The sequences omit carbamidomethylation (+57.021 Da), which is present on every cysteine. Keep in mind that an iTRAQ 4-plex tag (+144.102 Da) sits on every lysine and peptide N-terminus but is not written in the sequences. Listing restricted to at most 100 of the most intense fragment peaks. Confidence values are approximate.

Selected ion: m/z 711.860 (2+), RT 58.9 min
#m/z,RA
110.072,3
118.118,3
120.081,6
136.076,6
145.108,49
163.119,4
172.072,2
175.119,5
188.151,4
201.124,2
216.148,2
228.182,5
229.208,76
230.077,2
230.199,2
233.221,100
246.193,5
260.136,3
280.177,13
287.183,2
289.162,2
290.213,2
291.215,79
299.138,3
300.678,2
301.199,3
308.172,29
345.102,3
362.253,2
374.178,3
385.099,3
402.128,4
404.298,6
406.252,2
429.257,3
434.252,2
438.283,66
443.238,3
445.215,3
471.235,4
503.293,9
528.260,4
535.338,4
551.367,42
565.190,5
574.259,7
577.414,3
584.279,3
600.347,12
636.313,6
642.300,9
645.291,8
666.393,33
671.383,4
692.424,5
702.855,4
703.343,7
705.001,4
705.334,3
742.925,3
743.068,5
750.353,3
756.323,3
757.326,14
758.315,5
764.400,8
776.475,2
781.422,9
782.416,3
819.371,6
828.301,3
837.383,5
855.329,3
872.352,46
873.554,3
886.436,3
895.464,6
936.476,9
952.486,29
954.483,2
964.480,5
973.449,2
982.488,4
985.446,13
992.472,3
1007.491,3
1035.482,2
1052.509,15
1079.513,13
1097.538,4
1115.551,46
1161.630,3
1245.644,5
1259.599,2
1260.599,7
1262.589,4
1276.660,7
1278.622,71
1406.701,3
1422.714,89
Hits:
* YYGNDDIFK	high, 99%
Chemical formula: C61[13C]6H95N13[15N]2O19; Calculated monoisotopic mass: 1421.7071 Da; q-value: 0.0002; Measured neutral mass: 1421.705 Da; Order not fixed by the main ion series: none
What each peak is:
parent 1422.71
y1 291.22
y2 438.28
cleaved tag 145.11
y8 1115.55
b6 872.35
y3 551.37
y4 666.39
y7 952.49
b1 308.17
b5 757.33
a1 280.18
b7 985.45
y5 781.42
b4 642.30
y5-NH3 764.40
parent-NH3++ 703.34
Imm-Y 136.08
y6 895.46
Imm-F 120.08
b3 528.26
internal-GNDD 402.13
y8-H2O 1097.54
parent-H2O++ 702.86
b2 471.24
internal-NDD 345.10
a2 443.24
b6-NH3 855.33
internal-ND 230.08
internal-GN 172.07

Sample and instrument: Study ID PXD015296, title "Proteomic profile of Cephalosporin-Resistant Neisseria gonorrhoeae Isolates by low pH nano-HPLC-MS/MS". The analysed material came from Neisseria gonorrhoeae. The sample: material: cells; medium: GC agar; time: 20 h growth; extract: whole-cell lysate, tryptic peptides; itraq channels: reference strain ATCC 49226 (114) and three cephalosporin-resistant clinical isolates (115, 116, 117). enzyme=trypsin. Instrument of acquisition: Q Exactive.